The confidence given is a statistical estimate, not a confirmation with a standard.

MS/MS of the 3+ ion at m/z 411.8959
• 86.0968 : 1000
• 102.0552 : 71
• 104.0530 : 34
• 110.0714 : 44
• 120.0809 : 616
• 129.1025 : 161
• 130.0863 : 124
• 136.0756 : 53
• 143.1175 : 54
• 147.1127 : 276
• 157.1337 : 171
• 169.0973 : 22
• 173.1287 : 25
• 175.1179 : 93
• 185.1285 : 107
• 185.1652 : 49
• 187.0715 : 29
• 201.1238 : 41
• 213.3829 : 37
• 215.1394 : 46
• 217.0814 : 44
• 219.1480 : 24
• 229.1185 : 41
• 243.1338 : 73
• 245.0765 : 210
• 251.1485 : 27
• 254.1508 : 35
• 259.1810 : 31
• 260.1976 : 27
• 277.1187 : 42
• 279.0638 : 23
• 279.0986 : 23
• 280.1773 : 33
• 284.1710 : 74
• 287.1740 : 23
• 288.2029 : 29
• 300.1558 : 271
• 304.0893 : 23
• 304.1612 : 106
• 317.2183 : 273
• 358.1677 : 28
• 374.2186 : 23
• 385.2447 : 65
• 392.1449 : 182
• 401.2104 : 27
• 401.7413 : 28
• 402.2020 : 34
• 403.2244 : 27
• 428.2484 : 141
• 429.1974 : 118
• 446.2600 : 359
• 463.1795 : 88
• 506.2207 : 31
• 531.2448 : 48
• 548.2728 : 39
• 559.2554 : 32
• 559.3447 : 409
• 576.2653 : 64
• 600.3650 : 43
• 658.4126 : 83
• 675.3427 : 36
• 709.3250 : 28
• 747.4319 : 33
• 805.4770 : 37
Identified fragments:
ion	m/z
imm. L/I	86.0968
imm. E	102.0552
imm. F	120.0809
y(1)-H2O+	129.1025
y(1)-NH3+	130.0863
y(1)+	147.1127
a(2)+	157.1337
b(2)+	185.1285
internal-EG	187.0715
internal-LD-CO	201.1238
internal-IE-CO	215.1394
internal-DE-CO	217.0814
internal-LD	229.1185
internal-IE	243.1338
internal-DE	245.0765
y(2)+	260.1976
internal-EF	277.1187
y(5)++	280.1773
b(3)+	300.1558
y(3)+	317.2183
internal-DEF	392.1449
y(4)-H2O+	428.2484
b(4)+	429.1974
y(4)+	446.2600
a(5)+	548.2728
y(5)+	559.3447
b(5)+	576.2653
y(6)+	658.4126
y(7)+	805.4770
Ranked matches:
* ALDEFVIEGIK: secure
Mods: none
Monoisotopic mass: 1232.6653 Da
Explained intensity: 78%
Bond coverage: 9 of 10
Neutral mass: 1232.666 Da
Order not fixed by the main ion series: A1-L2

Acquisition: Sampled organism(s): Maribacter sp. MAR_2009_72. Sample conditions: strain: MAR_2009_72 (DSM 29384); material: cells; medium: HaHa_100V with 0.3 g/L casamino acids; treatment: galactose; dose: 2 g/L; time: harvest at OD600 0.25. Digest: trypsin. Instrument used: Q Exactive HF. Fragmentation used: HCD.